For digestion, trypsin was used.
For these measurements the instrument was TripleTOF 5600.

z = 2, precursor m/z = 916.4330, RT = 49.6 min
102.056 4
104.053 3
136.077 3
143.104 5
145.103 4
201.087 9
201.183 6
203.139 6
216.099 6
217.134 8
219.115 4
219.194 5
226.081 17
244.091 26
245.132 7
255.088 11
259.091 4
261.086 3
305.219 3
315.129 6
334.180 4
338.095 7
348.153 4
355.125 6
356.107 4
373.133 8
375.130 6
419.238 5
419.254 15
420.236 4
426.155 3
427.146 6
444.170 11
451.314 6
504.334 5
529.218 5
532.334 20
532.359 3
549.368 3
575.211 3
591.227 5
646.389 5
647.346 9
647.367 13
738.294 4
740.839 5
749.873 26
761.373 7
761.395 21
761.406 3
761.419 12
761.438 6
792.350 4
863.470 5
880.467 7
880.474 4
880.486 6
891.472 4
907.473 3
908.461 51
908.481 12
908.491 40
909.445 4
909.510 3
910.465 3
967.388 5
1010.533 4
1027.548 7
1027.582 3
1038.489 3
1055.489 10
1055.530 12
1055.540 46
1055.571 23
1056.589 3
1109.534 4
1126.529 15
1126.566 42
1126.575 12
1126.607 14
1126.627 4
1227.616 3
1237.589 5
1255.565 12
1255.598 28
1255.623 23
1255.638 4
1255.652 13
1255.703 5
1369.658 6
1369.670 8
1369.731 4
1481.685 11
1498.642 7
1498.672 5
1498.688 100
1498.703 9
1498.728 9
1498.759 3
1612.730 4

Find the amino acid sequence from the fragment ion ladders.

A neutral mass of 1830.851 Da follows from the precursor at m/z 916.4330 with charge 2+.

b series, N-terminal end first, starting from the mass of a proton (1.007):
b1 419.254: +418.247 = N with the terminal +304.21
b2 532.334: +113.080 = L/I
b3 647.367: +115.033 = D
b4 761.406: +114.039 = N
b5 908.481: +147.075 = F
b6 1055.540: +147.059 = F
b7 1126.575: +71.035 = A
b8 1255.623: +129.048 = E
b9 1369.670: +114.047 = N
b10 1498.703: +129.033 = E
What is left from the last b ion to MH+ less water: 315.15 = an unread stretch

Putting the steps together: [+304.2054]-NLDNFFAENE[315.15]. This is not a full sequence. Read L as L or I.

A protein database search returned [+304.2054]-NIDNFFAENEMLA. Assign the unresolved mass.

Gap 315.15 -> MLA (315.162)
Whole peptide: calculated 1830.877 Da, measured 1830.851.

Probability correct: 99%
Fragment ions: 102.056 = imm E, 104.053 = imm M, 203.139 = y2, 334.180 = y3, 419.254 = b1, 532.334 = b2, 647.367 = b3, 761.406 = b4, 880.486 = a5, 908.481 = b5, 1027.548 = a6, 1055.540 = b6, 1126.575 = b7, 1255.623 = b8, 1369.670 = b9, 1481.685 = b10-NH3, 1498.703 = b10, 1612.730 = b11-NH3